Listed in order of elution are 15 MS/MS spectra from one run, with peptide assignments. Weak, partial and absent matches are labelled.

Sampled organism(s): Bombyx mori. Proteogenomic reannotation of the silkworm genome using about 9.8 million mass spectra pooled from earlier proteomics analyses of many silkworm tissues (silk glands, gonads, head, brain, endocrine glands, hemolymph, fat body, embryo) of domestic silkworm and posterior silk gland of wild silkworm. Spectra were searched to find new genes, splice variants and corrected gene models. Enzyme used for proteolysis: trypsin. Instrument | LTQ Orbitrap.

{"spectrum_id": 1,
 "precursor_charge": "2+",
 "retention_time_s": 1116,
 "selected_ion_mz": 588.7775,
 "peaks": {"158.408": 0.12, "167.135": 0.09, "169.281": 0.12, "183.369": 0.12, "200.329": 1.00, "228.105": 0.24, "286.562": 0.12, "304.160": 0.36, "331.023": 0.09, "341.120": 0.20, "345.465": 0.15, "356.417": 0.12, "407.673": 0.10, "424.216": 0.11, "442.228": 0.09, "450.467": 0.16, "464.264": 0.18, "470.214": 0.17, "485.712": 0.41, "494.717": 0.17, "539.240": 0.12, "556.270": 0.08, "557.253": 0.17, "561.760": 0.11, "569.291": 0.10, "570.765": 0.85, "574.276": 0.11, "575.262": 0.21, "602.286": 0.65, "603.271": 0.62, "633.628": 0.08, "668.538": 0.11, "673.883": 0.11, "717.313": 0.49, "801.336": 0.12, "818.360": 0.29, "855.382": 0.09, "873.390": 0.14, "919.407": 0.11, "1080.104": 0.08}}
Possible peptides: {"LGSTTNPSN(+0.98)ER": "99%"}
Modified residues: deamidation on N9
Annotation: 603.27 -> y5, 717.31 -> y6, 304.16 -> y2, 818.36 -> y7, 494.72 -> y9-H2O^2, 557.25 -> b6-NH3, 873.39 -> b9, 801.34 -> y7-NH3, 574.28 -> b6, 919.41 -> y8, 855.38 -> b9-H2O, 442.23 -> b5-H2O, 556.27 -> b6-H2O

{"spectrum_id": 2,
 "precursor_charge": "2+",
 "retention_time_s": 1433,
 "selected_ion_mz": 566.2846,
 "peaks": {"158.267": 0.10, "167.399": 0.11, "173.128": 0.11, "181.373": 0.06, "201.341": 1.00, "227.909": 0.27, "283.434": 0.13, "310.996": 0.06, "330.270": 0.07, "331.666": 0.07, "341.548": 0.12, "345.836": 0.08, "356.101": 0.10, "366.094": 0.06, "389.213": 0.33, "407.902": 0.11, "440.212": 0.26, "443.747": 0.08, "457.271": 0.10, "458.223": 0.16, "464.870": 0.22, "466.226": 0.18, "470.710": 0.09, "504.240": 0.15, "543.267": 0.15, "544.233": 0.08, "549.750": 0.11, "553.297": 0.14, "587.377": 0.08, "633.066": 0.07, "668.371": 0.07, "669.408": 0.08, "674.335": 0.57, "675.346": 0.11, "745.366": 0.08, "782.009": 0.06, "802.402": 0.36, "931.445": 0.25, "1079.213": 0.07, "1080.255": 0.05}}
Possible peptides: {"SLQ(+0.98)GALGDANGK": "90%"}
Modified residues: deamidation on Q3
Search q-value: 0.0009
Annotation: 802.40 -> y9, 389.21 -> y4, 440.21 -> b5-H2O, 931.45 -> y10, 466.23 -> y10^2, 458.22 -> b5, 504.24 -> y5, 553.30 -> b6-H2O, 173.13 -> a2, 544.23 -> y6-NH3

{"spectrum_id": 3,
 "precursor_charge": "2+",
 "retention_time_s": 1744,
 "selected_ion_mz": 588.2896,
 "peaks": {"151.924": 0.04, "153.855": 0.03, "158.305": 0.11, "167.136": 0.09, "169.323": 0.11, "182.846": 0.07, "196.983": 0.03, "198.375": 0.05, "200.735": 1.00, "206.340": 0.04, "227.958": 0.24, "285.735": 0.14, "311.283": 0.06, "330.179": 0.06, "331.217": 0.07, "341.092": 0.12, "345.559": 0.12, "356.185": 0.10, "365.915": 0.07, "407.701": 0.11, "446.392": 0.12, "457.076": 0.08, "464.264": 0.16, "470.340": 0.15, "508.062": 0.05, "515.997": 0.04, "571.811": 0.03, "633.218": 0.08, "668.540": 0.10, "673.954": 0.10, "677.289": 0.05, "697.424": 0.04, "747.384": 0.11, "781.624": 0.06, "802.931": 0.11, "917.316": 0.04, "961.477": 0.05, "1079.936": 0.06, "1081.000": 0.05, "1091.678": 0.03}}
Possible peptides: {"DVDVGLETAQ(+0.98)K": "30%"}
Annotation: 747.38 -> y7, 961.48 -> y9

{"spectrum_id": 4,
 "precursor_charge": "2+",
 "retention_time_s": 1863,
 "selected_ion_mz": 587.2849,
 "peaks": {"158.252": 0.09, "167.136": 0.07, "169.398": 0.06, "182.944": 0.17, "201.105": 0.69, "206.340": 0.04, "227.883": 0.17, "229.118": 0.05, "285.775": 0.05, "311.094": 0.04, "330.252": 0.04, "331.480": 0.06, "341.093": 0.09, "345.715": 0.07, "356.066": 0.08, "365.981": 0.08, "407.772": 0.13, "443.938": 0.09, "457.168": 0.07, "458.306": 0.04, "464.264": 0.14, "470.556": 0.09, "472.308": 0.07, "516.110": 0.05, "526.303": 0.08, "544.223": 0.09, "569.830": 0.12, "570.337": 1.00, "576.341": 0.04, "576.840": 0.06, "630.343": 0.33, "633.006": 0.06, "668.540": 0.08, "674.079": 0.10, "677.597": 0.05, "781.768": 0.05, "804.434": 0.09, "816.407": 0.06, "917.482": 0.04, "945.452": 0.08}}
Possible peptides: {"IDQ(+0.98)GQ(+0.98)PIDTGK": "45%"}
Annotation: 630.34 -> y6, 544.22 -> b5, 945.45 -> y9, 816.41 -> y8, 229.12 -> b2

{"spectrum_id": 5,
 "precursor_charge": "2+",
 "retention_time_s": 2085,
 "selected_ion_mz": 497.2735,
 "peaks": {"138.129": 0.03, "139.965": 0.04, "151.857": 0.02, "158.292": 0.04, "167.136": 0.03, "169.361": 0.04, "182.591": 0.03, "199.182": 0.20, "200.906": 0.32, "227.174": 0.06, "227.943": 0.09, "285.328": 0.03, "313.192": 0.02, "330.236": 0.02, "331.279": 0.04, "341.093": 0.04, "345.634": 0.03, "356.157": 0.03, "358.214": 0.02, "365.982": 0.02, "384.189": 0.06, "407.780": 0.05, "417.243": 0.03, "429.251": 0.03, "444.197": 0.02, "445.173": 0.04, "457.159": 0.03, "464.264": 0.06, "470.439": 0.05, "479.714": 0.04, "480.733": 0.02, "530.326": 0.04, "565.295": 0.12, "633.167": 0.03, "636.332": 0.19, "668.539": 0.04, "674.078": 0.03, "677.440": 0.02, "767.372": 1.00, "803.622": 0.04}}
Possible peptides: {"LIMAGN(+0.98)FVK": "40%"}
Annotation: 767.37 -> y7, 199.18 -> a2, 636.33 -> y6, 565.30 -> y5, 227.17 -> b2, 384.19 -> y7^2, 429.25 -> b4, 358.21 -> b3

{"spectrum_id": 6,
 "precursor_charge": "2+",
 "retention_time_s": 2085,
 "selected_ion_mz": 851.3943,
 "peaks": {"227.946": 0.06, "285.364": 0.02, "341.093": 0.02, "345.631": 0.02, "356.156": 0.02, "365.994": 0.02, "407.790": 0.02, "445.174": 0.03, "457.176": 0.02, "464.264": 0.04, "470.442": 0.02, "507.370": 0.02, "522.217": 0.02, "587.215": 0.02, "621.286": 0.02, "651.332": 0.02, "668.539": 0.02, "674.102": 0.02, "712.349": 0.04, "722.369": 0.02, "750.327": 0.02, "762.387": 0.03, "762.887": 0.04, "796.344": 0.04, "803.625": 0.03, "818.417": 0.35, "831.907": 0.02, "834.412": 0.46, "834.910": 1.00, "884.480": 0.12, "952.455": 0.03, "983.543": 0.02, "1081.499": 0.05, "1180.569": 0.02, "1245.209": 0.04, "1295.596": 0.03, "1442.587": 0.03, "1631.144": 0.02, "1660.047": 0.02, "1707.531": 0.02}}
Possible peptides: {"YDKDVETQ(+0.98)AFEN(+0.98)LK": "90%"}
Modified residues: deamidation on Q8 and deamidation on N12
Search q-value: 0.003
Annotation: 1081.50 -> y9, 712.35 -> y12^2, 952.46 -> y8, 1295.60 -> y11, 1442.59 -> b12, 722.37 -> y6, 1180.57 -> y10, 522.22 -> b4, 621.29 -> b5, 651.33 -> y5, 750.33 -> b6

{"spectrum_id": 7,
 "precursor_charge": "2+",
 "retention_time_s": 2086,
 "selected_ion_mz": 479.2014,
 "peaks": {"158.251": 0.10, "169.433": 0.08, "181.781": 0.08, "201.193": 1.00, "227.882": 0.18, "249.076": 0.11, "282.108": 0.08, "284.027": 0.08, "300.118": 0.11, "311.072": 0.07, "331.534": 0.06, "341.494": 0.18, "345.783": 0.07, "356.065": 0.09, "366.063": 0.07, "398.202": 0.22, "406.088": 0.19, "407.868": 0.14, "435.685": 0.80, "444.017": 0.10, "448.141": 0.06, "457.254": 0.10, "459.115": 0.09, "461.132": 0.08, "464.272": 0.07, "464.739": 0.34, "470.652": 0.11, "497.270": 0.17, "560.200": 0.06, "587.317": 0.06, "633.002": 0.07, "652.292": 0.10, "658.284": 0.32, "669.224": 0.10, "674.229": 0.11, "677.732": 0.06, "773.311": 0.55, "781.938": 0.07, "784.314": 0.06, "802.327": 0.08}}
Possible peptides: {"SPDC[+58.0055]VLEH": "90%"}
Annotation: 435.69 -> y7^2, 773.31 -> y6, 658.28 -> y5, 398.20 -> y3, 497.27 -> y4, 300.12 -> b3, 461.13 -> b4, 802.33 -> b7, 282.11 -> b3-H2O, 560.20 -> b5, 784.31 -> b7-H2O

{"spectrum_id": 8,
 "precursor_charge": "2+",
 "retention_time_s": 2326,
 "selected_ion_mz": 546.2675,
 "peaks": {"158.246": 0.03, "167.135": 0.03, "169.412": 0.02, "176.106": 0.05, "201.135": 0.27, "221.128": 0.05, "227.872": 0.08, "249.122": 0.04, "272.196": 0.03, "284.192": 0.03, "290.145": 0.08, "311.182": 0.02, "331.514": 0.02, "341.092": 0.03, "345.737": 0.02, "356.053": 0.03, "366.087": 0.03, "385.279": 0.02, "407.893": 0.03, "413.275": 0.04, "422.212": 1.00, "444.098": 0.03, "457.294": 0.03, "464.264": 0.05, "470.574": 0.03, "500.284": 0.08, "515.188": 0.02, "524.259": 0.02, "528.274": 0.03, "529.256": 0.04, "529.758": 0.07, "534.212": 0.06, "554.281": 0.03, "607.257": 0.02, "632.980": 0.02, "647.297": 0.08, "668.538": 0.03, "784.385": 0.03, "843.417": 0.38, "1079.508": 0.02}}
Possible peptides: {"FTPVLEN(+0.98)N(+0.98)R": "90%"}
Modified residues: deamidation on N7 and deamidation on N8
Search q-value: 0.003
Annotation: 422.21 -> y7^2, 843.42 -> y7, 647.30 -> y5, 290.15 -> y2, 534.21 -> y4, 221.13 -> a2, 249.12 -> b2, 784.39 -> b7-H2O, 554.28 -> internal-PVLEN(+0.98)

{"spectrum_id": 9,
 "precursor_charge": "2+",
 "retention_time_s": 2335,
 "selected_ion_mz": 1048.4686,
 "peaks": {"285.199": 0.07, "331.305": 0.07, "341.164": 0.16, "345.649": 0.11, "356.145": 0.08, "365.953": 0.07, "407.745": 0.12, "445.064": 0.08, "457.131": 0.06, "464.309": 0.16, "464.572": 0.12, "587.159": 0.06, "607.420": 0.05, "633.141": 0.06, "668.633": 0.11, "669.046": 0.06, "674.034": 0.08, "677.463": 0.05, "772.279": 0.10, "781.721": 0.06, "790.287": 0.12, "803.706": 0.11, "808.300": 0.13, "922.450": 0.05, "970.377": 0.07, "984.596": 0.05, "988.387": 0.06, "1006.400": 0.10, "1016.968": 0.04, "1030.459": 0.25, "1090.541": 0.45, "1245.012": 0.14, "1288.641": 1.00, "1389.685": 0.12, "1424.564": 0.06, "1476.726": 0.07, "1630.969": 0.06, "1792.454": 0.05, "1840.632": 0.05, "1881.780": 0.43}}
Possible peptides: {"SLEEC[+58.0055]STPTPAN[+0.9840]M[+15.9949]AESLIK": "80%"}
Annotation: 1288.64 -> y12, 1090.54 -> y10, 808.30 -> b7, 1389.69 -> y13, 790.29 -> b7-H2O, 1006.40 -> b9, 1476.73 -> y14, 988.39 -> b9-H2O, 922.45 -> y8

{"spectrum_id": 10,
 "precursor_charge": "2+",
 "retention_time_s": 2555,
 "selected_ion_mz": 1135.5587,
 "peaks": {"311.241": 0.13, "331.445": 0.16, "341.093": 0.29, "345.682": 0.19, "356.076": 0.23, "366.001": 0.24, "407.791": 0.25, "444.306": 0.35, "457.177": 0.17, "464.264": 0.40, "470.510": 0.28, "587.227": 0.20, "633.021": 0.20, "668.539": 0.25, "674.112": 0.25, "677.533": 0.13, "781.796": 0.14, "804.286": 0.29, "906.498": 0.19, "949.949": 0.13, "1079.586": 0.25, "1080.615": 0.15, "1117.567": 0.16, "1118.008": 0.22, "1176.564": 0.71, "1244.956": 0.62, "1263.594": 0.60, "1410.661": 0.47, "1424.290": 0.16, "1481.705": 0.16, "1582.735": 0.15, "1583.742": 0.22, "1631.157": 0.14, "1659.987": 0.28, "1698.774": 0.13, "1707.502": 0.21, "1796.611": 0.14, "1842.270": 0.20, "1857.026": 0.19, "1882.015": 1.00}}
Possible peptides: not identified

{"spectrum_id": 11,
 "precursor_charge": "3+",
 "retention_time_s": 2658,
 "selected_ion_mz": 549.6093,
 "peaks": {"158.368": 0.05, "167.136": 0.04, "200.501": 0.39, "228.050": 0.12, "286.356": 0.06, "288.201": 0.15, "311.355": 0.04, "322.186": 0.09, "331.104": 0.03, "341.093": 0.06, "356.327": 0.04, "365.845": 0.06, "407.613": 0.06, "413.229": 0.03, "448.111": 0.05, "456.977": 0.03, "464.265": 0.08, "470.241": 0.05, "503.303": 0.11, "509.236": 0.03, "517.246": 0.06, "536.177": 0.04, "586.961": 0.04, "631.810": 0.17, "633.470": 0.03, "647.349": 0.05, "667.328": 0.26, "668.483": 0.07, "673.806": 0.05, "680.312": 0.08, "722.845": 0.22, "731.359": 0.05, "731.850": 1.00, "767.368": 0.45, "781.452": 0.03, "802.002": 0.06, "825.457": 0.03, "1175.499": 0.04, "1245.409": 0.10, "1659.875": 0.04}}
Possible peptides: {"IAEAC[+58.0055]YISVVHN[+0.9840]IR": "90%"}
Annotation: 731.85 -> y12^2, 767.37 -> y13^2, 667.33 -> y11^2, 722.85 -> y12-H2O^2, 631.81 -> y10^2, 288.20 -> y2, 680.31 -> b12^2, 413.23 -> y7^2, 825.46 -> y7

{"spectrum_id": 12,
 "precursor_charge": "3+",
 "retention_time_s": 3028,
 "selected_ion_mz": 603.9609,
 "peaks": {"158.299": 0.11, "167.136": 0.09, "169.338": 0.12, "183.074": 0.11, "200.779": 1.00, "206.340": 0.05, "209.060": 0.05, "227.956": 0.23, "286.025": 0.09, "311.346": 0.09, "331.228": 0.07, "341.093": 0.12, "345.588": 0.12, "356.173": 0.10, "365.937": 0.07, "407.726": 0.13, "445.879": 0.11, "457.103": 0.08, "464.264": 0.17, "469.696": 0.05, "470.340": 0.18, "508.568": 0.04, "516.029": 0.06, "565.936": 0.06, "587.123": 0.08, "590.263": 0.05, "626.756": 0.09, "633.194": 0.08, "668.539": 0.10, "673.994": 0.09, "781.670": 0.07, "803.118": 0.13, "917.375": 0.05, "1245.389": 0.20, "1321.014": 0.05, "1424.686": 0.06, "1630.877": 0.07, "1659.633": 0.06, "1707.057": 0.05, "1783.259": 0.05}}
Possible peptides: no peptide assigned

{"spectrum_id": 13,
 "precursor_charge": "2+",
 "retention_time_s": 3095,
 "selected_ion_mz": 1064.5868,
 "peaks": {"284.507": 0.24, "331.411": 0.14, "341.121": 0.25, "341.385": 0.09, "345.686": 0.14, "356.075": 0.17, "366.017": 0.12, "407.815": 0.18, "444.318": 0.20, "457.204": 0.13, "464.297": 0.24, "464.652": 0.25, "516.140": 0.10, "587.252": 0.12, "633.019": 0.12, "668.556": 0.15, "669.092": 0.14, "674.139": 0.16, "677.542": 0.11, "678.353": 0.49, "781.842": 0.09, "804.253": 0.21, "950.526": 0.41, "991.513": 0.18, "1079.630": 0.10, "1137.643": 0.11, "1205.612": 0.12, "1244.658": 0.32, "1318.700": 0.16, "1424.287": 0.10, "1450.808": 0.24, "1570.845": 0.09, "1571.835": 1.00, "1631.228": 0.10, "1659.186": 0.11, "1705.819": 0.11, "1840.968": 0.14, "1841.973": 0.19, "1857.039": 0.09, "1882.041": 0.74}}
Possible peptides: {"IDLSKPGVIVN(+0.98)VVN(+0.98)AGFDLR": "90%"}
Modified residues: deamidation on N11 and deamidation on N14
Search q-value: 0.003
Annotation: 1571.84 -> y15, 1882.04 -> y18-H2O, 678.35 -> y6, 950.53 -> y18^2, 1450.81 -> b14, 1841.97 -> b18 iso1, 991.51 -> y9, 1318.70 -> y12, 1840.97 -> b18, 1205.61 -> y11, 1137.64 -> b11

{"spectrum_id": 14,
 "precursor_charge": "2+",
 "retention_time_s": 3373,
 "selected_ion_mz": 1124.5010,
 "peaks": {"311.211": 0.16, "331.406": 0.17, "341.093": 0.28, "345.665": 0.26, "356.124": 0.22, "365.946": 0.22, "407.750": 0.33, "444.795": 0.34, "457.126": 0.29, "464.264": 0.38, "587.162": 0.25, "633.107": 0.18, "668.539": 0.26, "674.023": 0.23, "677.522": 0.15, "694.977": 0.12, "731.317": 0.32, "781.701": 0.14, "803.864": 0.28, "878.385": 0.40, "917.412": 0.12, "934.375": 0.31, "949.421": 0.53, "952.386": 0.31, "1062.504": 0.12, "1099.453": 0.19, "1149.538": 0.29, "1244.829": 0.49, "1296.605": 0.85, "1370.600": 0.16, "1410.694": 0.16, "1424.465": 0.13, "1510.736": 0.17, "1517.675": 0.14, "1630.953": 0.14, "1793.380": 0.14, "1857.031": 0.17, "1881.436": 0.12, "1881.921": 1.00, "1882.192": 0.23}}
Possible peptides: {"N(+0.98)YGSDEATIFSLAFGEDADPK": "80%"}
Annotation: 1296.61 -> y12, 949.42 -> y9, 878.39 -> y8, 731.32 -> y7, 952.39 -> b9, 934.38 -> b9-H2O, 1149.54 -> y11, 1099.45 -> b10, 1510.74 -> y14, 1370.60 -> b13, 1517.68 -> b14, 1062.50 -> y10

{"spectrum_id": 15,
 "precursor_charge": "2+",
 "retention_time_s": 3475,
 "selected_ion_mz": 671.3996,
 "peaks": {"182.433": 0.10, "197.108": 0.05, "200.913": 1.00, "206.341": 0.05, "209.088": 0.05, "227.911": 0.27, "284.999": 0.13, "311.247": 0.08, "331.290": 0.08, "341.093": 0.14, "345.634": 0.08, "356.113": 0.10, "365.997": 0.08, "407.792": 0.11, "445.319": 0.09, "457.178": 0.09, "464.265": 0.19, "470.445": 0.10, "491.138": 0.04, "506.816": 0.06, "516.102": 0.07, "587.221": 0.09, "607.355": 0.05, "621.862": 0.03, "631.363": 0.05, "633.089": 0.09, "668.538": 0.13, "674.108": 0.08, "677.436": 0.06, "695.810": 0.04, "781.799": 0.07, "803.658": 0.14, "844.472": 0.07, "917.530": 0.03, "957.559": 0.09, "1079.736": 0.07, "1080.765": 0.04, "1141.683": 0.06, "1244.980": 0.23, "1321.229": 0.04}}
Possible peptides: {"SIAILNVQ(+0.98)EILK": "75%"}
Annotation: 957.56 -> y8, 844.47 -> y7, 1141.68 -> y10, 631.36 -> y5